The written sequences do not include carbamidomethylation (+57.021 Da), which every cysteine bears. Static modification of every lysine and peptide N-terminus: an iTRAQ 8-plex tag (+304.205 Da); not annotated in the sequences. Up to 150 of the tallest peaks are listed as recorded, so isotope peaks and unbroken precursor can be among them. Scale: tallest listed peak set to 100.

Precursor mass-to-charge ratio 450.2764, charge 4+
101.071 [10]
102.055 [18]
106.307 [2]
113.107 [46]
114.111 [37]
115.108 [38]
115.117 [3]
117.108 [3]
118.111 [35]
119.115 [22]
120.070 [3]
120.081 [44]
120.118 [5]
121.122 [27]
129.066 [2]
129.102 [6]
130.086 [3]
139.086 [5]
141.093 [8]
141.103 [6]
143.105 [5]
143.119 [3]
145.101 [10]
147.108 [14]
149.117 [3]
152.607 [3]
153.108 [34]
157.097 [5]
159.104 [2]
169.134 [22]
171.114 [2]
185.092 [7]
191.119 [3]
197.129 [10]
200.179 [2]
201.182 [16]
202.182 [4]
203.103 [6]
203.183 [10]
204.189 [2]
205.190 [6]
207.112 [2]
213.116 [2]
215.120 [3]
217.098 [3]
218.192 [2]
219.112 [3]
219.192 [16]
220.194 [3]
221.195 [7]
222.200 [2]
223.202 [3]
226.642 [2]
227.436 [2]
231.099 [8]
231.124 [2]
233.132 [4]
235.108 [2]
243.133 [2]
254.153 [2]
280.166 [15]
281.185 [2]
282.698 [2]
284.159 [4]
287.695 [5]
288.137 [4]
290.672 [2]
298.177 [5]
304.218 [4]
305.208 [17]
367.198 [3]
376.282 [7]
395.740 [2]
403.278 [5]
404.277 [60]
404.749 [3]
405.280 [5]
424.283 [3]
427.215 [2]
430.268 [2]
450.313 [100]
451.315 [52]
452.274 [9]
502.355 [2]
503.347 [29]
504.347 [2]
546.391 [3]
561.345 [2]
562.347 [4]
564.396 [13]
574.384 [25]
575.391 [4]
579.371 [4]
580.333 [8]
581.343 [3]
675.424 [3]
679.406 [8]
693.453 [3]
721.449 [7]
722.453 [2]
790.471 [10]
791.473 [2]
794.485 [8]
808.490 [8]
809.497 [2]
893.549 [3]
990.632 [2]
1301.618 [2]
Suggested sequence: VVAFSPVTELK [high, 99%]
Molecular formula: C70[13C]14H140N18[15N]2O22
Theoretical neutral mass: 1797.0861 Da
Mass error: -5.4 ppm
Neutral mass: 1797.076 Da
Order not shown by the fragments: L10-K11
Ion assignments: 564.396 [y2+], 282.698 [y2++], 693.453 [y3+], 794.485 [y4+], 893.549 [y5+], 404.277 [b1+], 503.347 [b2+], 574.384 [b3+], 721.449 [b4+], 808.490 [b5+], 675.424 [y3-H2O+], 790.471 [b5-H2O+], 376.282 [a1+], 546.391 [a3+], 280.166 [internal PVT-H2O], 284.159 [internal SPV], 298.177 [internal PVT], 427.215 [internal PVTE], 102.055 [E immonium], 305.208 [whole tag], 113.107 [reporter], 114.111 [reporter], 115.108 [reporter], 115.117 [reporter], 117.108 [reporter], 118.111 [reporter], 119.115 [reporter], 120.118 [reporter], 121.122 [reporter], 405.280 [b1+ isotope], 504.347 [b2+ isotope], 575.391 [b3+ isotope], 722.453 [b4+ isotope], 791.473 [b5-H2O+ isotope], 809.497 [b5+ isotope]

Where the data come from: The sample is from Capra hircus. Conditions of this sample: strain: Anhui white goat; material: ovary; itraq mix: prepubertal and pubertal ovaries. Protein digestion was performed with trypsin. Source instrument: Q Exactive HF.